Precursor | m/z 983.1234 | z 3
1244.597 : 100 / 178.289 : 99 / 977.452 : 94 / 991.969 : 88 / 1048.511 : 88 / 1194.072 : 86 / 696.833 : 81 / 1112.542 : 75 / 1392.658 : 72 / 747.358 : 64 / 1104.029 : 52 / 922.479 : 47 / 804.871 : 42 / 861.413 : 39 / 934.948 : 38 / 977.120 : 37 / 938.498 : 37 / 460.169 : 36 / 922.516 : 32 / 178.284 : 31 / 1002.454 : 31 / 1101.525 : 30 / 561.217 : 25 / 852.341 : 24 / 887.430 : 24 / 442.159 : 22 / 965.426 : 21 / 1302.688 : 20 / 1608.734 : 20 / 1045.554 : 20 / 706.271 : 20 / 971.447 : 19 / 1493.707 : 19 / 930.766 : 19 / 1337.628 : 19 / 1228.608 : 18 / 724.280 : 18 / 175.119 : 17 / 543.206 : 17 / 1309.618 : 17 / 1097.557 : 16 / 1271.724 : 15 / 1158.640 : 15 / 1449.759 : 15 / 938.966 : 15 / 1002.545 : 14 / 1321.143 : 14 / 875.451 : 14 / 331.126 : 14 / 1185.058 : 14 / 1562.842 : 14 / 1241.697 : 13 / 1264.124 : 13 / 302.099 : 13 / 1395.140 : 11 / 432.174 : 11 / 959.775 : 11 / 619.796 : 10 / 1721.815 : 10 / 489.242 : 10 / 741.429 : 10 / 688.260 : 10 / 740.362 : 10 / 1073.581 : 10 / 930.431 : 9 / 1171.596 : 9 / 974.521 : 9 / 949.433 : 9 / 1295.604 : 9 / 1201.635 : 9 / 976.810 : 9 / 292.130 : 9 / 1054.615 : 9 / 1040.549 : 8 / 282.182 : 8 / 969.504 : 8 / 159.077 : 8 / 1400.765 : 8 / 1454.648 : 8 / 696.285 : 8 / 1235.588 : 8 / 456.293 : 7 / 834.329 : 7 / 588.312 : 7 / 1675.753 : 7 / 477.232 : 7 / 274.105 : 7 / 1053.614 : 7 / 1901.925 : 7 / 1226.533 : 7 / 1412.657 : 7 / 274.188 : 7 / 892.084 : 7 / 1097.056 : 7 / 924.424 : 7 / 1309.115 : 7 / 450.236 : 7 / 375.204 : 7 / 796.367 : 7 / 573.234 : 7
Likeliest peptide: ASDGETYQLNFIDTPGHVDFSYEVSR
Conf.: 99%
Could also be: n/a
Chemical formula: C130H187N33O46 | Precursor mass error: +6.0 ppm | Intensity explained: 69% | Bonds covered: 20 of 25 | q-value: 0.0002 | Protein match: Elongation factor 4 (lepA, P60787) | Position in protein: 65-90 | Protein's organism: Escherichia coli | Neutral mass: 2946.348 Da | Stretches of unproven order: A1-S2, S21-S25
Ion assignments: 175.119 [y(1) +R], 740.362 [y(6)], 887.430 [y(7) +F], 1002.454 [y(8) +D], 1101.525 [y(9) +V], 619.796 [y(10)++ +H], 1295.604 [y(11) +G], 1392.658 [y(12) +P], 696.833 [y(12)++], 1493.707 [y(13) +T], 747.358 [y(13)++], 1608.734 [y(14) +D], 804.871 [y(14)++], 1721.815 [y(15) +I], 861.413 [y(15)++], 934.948 [y(16)++ +F], 991.969 [y(17)++ +N], 1048.511 [y(18)++ +L], 1112.542 [y(19)++ +Q], 1194.072 [y(20)++ +Y], 1244.597 [y(21)++ +T], 1309.115 [y(22)++ +E], 1337.628 [y(23)++ +G], 892.084 [y(23)+++], 1395.140 [y(24)++ +D], 930.431 [y(24)+++], 159.077 [b(2) +AS], 274.105 [b(3) +D], 331.126 [b(4) +G], 460.169 [b(5) +E], 561.217 [b(6) +T], 724.280 [b(7) +Y], 852.341 [b(8) +Q], 965.426 [b(9) +L], 1226.533 [b(11) +NF], 1454.648 [b(13) +ID], 1104.029 [y(19)-NH3++], 1185.058 [y(20)-H2O++], 1235.588 [y(21)-H2O++], 442.159 [b(5)-H2O], 543.206 [b(6)-H2O], 706.271 [b(7)-H2O], 834.329 [b(8)-H2O], 432.174 [a(5)], 696.285 [a(7)], 977.120 [prec-H2O+++], 977.452 [prec-NH3+++], 292.130 [internal YQ], 302.099 [internal DGE], 375.204 [internal LNF], 477.232 [internal FIDT], 930.766 [y(24)+++ iso1], 1309.618 [y(22)++ iso1]

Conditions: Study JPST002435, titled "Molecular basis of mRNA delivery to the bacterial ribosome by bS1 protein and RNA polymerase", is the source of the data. The sample originates from Escherichia coli. Recorded for this sample: fraction: peptide SEC fraction 8. The proteins were cleaved with trypsin. MS instrument: Orbitrap Fusion Lumos | fragmentation: HCD.